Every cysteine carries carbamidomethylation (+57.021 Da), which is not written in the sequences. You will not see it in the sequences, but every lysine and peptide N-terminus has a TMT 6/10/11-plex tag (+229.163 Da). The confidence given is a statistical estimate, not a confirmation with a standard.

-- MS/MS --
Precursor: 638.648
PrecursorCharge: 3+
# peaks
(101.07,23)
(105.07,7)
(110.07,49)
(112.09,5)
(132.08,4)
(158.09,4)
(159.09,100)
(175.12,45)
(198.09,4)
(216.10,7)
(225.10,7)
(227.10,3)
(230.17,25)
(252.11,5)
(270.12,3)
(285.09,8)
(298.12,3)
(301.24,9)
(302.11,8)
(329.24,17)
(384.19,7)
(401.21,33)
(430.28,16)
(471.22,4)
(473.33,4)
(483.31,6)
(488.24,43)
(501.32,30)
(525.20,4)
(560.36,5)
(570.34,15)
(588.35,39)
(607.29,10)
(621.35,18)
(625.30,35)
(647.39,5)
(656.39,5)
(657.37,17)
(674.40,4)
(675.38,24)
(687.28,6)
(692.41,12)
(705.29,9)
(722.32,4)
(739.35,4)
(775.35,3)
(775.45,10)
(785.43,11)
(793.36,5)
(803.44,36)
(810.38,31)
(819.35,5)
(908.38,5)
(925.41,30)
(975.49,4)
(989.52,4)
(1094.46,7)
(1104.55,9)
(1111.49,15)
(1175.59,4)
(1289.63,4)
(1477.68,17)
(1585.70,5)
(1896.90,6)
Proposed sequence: VTASSQWDANHSPER (near certain)
Theoretical neutral mass: 1912.9230 Da | Backbone bonds with an ion: 13 of 14 | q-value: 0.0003 | Order not fixed by the main ion series: P13-E14
Peaks accounted for:
- y1, 175.12
- y3, 401.21
- y4, 488.24
- y5, 625.30
- y6, 739.35
- y7, 810.38
- y8, 925.41
- y9, 1111.49
- y14, 1585.70
- y14++, 793.36
- b1, 329.24
- b2, 430.28
- b3, 501.32
- b4, 588.35
- b5, 675.38
- b6, 803.44
- b7, 989.52
- b8, 1104.55
- b9, 1175.59
- b10, 1289.63
- y1-NH3, 158.09
- y3-NH3, 384.19
- y4-NH3, 471.22
- y5-H2O, 607.29
- y6-NH3, 722.32
- y8-NH3, 908.38
- y9-NH3, 1094.46
- b3-H2O, 483.31
- b4-H2O, 570.34
- b5-H2O, 657.37
- b6-H2O, 785.43
- a1, 301.24
- a3, 473.33
- a4, 560.36
- a5, 647.39
- a6, 775.45
- int(SQ-H2O), 198.09
- int(SQ), 216.10
- int(HS), 225.10
- int(PE), 227.10
- int(NH), 252.11
- int(WD), 302.11
- Imm-Q, 101.07
- Imm-H, 110.07
- Imm-R-NH3, 112.09
- Imm-W, 159.09
- intact tag, 230.17

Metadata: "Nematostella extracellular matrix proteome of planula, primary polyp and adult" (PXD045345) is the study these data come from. Species: Nematostella vectensis. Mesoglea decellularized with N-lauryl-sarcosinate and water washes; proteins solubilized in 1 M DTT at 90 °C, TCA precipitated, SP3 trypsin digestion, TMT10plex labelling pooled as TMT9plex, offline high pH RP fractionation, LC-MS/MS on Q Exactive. Experimental condition: material: decellularized mesoglea (extracellular matrix). Enzyme used for proteolysis: trypsin. These spectra were measured on Q Exactive.